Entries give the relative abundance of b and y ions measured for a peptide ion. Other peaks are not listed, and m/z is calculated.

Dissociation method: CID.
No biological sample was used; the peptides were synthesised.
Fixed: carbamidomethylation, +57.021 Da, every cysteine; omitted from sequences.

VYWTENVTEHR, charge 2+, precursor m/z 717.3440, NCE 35
263.139/0.06 [b2];
312.178/0.19 [y2];
441.220/0.12 [y3];
442.715/0.02 [y7^2];
449.218/0.06 [b3];
493.239/0.07 [y8^2];
542.268/0.44 [y4];
550.266/0.07 [b4];
586.278/1.00 [y9^2];
630.288/0.03 [b10^2];
641.337/0.15 [y5];
667.810/0.41 [y10^2];
679.309/0.06 [b5];
755.379/0.41 [y6];
793.352/0.05 [b6];
884.422/0.39 [y7];
892.420/0.11 [b7];
985.470/0.62 [y8];
993.468/0.03 [b8];
1122.510/0.03 [b9];
1171.549/0.35 [y9];
1259.569/0.08 [b10]

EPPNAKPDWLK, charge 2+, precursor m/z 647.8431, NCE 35
446.276/0.08 [y3];
534.795/0.11 [y9^2];
561.303/0.01 [y4];
574.790/0.02 [b10^2];
583.322/1.00 [y10^2];
658.356/0.11 [y5];
786.451/0.04 [y6];
849.410/0.02 [b8];
857.488/0.01 [y7];
971.531/0.01 [y8];
1068.584/0.03 [y9];
1148.573/0.02 [b10]

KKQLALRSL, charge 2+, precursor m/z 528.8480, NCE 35
219.134/0.02 [y2];
244.663/0.08 [y4^2];
257.197/0.12 [b2];
285.192/0.03 [b5^2];
375.235/0.10 [y3];
385.256/0.05 [b3];
400.753/0.02 [y7^2];
419.785/0.15 [b7^2];
463.301/0.35 [b8^2];
464.801/0.96 [y8^2];
488.319/0.16 [y4];
498.340/0.10 [b4];
559.356/0.29 [y5];
569.377/0.06 [b5];
672.440/0.47 [y6];
682.461/0.08 [b6];
800.499/1.00 [y7];
838.562/0.02 [b7];
925.594/0.06 [b8];
928.594/0.27 [y8]

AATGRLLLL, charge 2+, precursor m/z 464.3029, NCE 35
132.102/0.02 [y1];
143.081/0.03 [b2];
244.129/0.04 [b3];
245.186/0.71 [y2];
342.214/0.09 [b7^2];
342.742/0.02 [y6^2];
358.270/0.04 [y3];
393.266/0.64 [y7^2];
398.756/0.87 [b8^2];
428.784/0.04 [y8^2];
457.252/0.05 [b5];
570.336/0.08 [b6];
627.455/0.02 [y5];
683.420/1.00 [b7];
684.477/0.39 [y6];
785.524/0.23 [y7];
796.504/0.65 [b8]

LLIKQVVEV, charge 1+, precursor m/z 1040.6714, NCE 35
340.259/0.02 [b3];
468.354/0.04 [b4];
573.324/0.03 [y5];
596.413/0.23 [b5];
695.481/0.61 [b6];
701.419/0.18 [y6];
794.550/1.00 [b7];
814.503/0.09 [y7];
923.592/0.97 [b8]

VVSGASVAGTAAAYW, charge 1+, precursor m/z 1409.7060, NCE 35
671.372/0.06 [b8];
728.394/0.04 [b9];
739.341/0.10 [y7];
810.378/0.23 [y8];
829.441/0.04 [b10];
900.479/0.15 [b11];
909.446/0.04 [y9];
971.516/0.27 [b12];
996.479/0.06 [y10];
1042.553/0.46 [b13];
1124.537/0.08 [y12];
1205.616/1.00 [b14];
1211.569/0.15 [y13]

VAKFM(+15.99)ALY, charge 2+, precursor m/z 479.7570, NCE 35
171.113/0.06 [b2];
182.081/0.53 [y1];
295.165/0.24 [y2];
297.159/0.01 [b5^2];
299.208/0.07 [b3];
332.678/0.07 [b6^2];
366.202/0.09 [y3];
389.220/0.56 [b7^2];
446.276/0.02 [b4];
513.238/0.02 [y4];
593.312/0.10 [b5];
660.306/0.05 [y5];
664.349/0.26 [b6];
777.433/1.00 [b7];
788.401/0.25 [y6];
859.438/0.09 [y7]